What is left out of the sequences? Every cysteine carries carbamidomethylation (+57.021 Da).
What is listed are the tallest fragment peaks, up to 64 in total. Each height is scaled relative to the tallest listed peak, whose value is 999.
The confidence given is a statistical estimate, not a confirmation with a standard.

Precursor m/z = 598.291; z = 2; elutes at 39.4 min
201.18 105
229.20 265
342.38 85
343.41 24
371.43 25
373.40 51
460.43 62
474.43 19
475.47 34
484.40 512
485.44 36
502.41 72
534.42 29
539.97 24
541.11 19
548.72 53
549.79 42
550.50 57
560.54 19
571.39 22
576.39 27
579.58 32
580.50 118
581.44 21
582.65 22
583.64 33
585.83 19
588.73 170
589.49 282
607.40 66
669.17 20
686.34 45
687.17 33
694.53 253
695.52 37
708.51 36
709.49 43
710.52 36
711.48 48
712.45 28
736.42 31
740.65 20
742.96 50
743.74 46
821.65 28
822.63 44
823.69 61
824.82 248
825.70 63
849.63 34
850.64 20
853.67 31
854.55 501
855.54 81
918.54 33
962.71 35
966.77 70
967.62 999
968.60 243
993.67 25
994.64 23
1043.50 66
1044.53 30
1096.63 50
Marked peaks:
373.40: y3 +GYK(+6)
460.43: y4 +S
607.40: y5 +F
694.53: y6 +S
854.55: y7 +C
967.62: y8 +L
1096.63: y9 +E
229.20: b2 +VE
342.38: b3 +L
502.41: b4 +C
736.42: b6 +SF
571.39: b5-H2O
201.18: a2
474.43: a4
708.51: a6
484.40: b4-H2O or y8^2
695.52: y6+i
855.54: y7+i
968.60: y8+i
Interpretation: VELCSFSGYK(+6)
Est. probability: 0.99
PTMs: a heavy SILAC label on K10 | Theoretical neutral mass: 1194.5686 Da | Bonds covered: 7 of 9 | Protein: Large ribosomal subunit protein eL24 (RPL24, P83731) | Observed mass: 1194.567 Da | Residues the ladder does not order: G8-K10

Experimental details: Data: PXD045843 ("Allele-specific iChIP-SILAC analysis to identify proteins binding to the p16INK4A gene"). Derived from Homo sapiens. Recorded for this sample: strain: HCT116; material: cells; treatment: anti-FLAG immunoprecipitation (iChIP of p16INK4A locus). Proteins were proteolysed with trypsin. Instrument used: LTQ Orbitrap Velos. Fragmentation used: CID. MS2 resolution: low (0.5 m/z tolerance).